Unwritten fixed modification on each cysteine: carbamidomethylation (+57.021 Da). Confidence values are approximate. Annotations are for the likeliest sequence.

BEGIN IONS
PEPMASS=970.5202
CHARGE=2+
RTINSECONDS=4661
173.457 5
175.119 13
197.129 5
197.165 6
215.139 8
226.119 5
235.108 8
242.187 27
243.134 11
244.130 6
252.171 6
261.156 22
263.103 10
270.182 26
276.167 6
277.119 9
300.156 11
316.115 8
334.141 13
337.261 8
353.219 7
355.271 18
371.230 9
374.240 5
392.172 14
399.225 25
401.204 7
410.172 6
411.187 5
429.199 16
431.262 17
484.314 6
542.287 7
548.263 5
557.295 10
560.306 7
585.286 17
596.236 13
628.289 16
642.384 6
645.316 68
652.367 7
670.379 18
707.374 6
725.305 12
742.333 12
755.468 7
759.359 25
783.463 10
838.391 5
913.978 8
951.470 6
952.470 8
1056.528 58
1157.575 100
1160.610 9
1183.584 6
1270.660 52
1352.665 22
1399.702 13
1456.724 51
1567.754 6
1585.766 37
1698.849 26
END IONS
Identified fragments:
175.119: y1
197.129: int. IT-H2O
215.139: int. IT
242.187: b2
243.134: int. LE
300.156: int. LEG
316.115: int. EGE
337.261: b3-H2O
353.219: int. KLE-H2O
355.271: b3
371.230: int. KLE
392.172: y3
399.225: int. ITSP
401.204: int. GEIT
429.199: int. LEGE
484.314: b4
548.263: y5
628.289: y6-NH3
642.384: a6
645.316: y6
652.367: b6-H2O
670.379: b6
742.333: y7-NH3
755.468: a7
759.359: y7
783.463: b7
913.978: y17 2+
952.470: y9-NH3
1056.528: y10
1157.575: y11
1270.660: y12
1399.702: y13
1456.724: y14
1567.754: y15-H2O
1585.766: y15
1698.849: y16
Interpretation: IKLEGEITSPINPGVGCR (0.99)
Matched intensity: 73%; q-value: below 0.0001; Protein match: ABC transporter, ATP-binding protein (oppF4, D5RBU9); Position in protein: 265-282; Taxon: Fusobacterium nucleatum; Measured neutral mass: 1939.026 Da; Order not shown by the fragments: S9-I11, G14-V15, G16-C17

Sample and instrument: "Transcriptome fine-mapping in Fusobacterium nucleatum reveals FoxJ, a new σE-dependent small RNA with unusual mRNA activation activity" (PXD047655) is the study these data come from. organism=Fusobacterium nucleatum subsp. nucleatum ATCC 23726. Recorded for this sample: strain: ATCC 23726; material: cells; genome: NZ_CP028109.1. Digest: trypsin. Instrument: Orbitrap Fusion; fragmentation: HCD.